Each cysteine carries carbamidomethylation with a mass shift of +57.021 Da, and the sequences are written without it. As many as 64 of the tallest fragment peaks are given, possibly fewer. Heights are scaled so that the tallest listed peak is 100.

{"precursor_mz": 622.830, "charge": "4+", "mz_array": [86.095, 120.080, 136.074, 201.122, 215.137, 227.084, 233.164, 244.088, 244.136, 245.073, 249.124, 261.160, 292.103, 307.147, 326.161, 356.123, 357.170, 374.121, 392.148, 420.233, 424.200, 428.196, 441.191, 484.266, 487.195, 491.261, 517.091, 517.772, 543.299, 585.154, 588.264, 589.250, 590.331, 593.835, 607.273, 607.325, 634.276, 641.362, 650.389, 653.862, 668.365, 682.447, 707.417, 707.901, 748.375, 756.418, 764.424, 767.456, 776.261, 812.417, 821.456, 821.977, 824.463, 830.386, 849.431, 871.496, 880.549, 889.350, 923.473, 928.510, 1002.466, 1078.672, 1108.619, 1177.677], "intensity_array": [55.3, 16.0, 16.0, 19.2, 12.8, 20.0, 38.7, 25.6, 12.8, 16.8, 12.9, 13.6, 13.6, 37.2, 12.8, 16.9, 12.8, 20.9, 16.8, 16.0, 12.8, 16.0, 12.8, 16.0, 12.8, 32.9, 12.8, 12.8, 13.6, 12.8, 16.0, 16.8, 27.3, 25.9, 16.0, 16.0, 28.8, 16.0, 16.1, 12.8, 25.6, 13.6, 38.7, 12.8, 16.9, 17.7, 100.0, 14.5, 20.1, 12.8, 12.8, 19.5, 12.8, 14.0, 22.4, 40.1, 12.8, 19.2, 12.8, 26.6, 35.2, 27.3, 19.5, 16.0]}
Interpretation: LFEDELTLDNLTRPQLVALCK
Assignment confidence: 0.90
Mods: only the fixed ones | Elemental formula: C110H182N28O35S | Backbone bonds with an ion: 9 of 20 | Taxon: Homo sapiens | Observed mass: 2487.291 Da | Order not shown by the fragments: L1-F2, E3-E5, T7-L8, D9-R13, P14-L16, C20-K21
Matched peaks: imm. L/I = 86.095, imm. F = 120.080, a2+ = 233.164, b2+ = 261.160, y2+ = 307.147, int. EDE = 374.121, int. FED = 392.148, y3+ = 420.233, y4+ = 491.261, y5+ = 590.331, b5+ = 634.276, y11-NH3++ = 641.362, y13++ = 764.424, b7-H2O+ = 830.386, y15++ = 871.496, y8+ = 928.510

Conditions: Species sampled: Homo sapiens. The sample: strain: induced pluripotent stem cell line 606A1, passage 46; material: cell lysate. The protease used was trypsin. Note that the instrument was TripleTOF 5600.